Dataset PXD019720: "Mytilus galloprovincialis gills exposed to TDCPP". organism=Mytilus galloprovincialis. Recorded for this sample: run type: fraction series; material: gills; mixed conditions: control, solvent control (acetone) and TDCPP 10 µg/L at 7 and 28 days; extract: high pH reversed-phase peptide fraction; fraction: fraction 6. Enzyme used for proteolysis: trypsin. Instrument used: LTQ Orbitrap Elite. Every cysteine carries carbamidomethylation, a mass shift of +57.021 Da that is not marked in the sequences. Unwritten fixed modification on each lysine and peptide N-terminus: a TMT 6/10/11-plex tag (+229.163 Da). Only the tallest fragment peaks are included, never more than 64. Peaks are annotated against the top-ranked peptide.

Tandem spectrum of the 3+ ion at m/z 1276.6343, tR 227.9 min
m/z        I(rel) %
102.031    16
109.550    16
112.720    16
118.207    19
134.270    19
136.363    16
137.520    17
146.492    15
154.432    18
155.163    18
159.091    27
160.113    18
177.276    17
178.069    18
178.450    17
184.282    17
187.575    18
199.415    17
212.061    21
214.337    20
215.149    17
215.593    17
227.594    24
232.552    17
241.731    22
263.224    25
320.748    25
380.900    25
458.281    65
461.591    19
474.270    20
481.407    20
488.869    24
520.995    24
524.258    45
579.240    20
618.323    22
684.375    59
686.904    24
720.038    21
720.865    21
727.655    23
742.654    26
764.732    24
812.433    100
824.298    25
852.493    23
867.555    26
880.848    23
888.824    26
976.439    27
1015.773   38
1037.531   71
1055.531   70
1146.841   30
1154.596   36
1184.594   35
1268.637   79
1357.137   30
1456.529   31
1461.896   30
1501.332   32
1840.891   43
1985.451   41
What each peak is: 812.43 [b5], 1268.64 [b9], 1037.53 [y9], 1055.53 [b7], 458.28 [b2], 684.38 [b4], 524.26 [y4], 1154.60 [b8], 1184.59 [y10], 159.09 [W immonium]
Ranked matches:
  LDPEQWGVNVQPYSGSPANFEVFTGLLEPHDR (confidence 90%)
PTMs: only the fixed ones
Chemical formula: C171[13C]4H256N43[15N]O53
Error: +0.4 ppm
Cleavages seen: 9 of 31
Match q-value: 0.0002
Source protein: Serine hydroxymethyltransferase (MGAL_10B048734, A0A8B6GKD8)
Location: 110-141
Taxon: Mytilus galloprovincialis
Observed mass: 3826.881 Da
Order not fixed by the main ion series: L1-D2, P3-E4, W6-G7, V10-V22, T24-E28, P29-R32